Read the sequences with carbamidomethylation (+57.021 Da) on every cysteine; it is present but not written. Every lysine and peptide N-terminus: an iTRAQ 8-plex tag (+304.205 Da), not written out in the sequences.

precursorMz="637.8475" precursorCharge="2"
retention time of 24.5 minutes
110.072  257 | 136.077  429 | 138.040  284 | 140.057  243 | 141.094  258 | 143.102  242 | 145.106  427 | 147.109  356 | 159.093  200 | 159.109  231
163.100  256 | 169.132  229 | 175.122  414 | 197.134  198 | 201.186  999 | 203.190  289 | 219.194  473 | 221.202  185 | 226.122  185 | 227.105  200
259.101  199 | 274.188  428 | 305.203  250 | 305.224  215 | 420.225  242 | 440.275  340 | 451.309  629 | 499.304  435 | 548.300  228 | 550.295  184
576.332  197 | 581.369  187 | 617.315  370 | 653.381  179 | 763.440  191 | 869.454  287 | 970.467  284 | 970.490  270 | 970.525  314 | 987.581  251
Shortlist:
#1 TFTAFEVR - 90%
Chemical formula: C52[13C]7H91N14[15N]O16
Calculated mass: 1273.6973 Da
Mass error: -13.2 ppm
Share of listed intensity explained: 11%
Taxon: Arachis hypogaea
Neutral mass: 1273.680 Da
Residues whose order the peaks leave open: F2-A4, F5-E6
Annotation:
175.122: y1
274.188: y2
550.295: y4
869.454: y7

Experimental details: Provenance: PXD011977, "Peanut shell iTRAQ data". Sample: Arachis hypogaea. Proteomic identification and quantitation of peanut shells under different treatment conditions. Samples were iTRAQ-labelled, pooled into two multiplexed sets, and each set was separated into high-pH reversed-phase fractions analysed by LC-MS/MS. Conditions of this sample: run type: fraction series; material: shell; extract: high-pH reversed-phase peptide fraction; itraq channels: mixed treatment conditions. The peptides come from proteins digested with trypsin. Which instrument? TripleTOF 5600.